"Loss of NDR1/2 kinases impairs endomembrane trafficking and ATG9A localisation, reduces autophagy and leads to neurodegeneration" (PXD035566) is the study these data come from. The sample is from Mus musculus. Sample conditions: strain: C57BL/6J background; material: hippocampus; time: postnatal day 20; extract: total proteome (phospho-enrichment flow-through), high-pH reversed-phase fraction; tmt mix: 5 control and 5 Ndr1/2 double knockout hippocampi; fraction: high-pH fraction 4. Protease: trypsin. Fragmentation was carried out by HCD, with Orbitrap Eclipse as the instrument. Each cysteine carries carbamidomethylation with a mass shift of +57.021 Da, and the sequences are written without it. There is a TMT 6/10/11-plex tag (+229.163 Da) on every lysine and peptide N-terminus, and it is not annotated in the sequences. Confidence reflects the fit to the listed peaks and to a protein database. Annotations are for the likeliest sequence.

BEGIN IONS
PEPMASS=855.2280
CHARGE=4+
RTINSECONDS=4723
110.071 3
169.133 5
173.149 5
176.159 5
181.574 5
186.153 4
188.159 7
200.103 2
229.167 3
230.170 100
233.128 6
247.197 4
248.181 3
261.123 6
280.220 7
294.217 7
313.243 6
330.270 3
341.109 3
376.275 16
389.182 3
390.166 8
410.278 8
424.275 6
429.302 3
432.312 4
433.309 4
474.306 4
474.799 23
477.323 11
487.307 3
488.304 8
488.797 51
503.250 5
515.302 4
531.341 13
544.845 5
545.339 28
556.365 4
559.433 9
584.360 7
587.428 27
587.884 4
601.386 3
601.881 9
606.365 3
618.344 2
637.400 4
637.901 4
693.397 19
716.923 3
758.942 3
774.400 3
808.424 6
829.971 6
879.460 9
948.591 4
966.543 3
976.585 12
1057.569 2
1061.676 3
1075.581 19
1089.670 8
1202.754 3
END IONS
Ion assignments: 230.170 is tag ion; 488.797 is b4++; 545.339 is b5++; 587.428 is b1+; 693.397 is y4+; 1075.581 is y8+; 376.275 is y1+; 976.585 is b4+; 477.323 is y2+; 559.433 is a1+; 879.460 is y6+; 601.881 is b6++; 390.166 is int. PYQ[Deamidated]; 1089.670 is b5+; 584.360 is int. PEK; 294.217 is b1++; 829.971 is y11++; 261.123 is int. PY; 424.275 is b3++; 808.424 is y5+; 233.128 is int. PY-CO; 503.250 is int. PYQ[Deamidated]L; 948.591 is a4+; 637.901 is b7++ 13C; 637.400 is b7++; 1202.754 is b6+; 758.942 is b9++; 606.365 is y3+; 716.923 is y9++; 487.307 is int. EK; 1061.676 is a5+; 200.103 is int. AQ; 1057.569 is y8-H2O+
Rank 1: KPYQ[Deamidated]LIAQDNEPEKPVADSETK (prob. 0.99)
Mods: deamidation on Q4 | Molecular formula: C141[13C]16H253N31[15N]4O48 | Theoretical neutral mass: 3416.8850 Da | Precursor mass error: -0.6 ppm | Intensity explained: 72% | Protein's organism: Mus musculus